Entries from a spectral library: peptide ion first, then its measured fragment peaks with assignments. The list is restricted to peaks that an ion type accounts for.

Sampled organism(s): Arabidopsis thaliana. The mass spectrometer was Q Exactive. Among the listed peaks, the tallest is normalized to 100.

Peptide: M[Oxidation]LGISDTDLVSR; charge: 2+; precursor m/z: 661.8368
175.119	16	y_1
233.131	93	a_2
261.125	84	b_2
262.152	13	y_2
318.148	26	b_3
474.301	16	y_4
690.372	25	y_6
805.408	16	y_7
892.434	100	y_8
1005.507	17	y_9
1062.542	69	y_10
1175.598	11	y_11
Posterior probability: 99%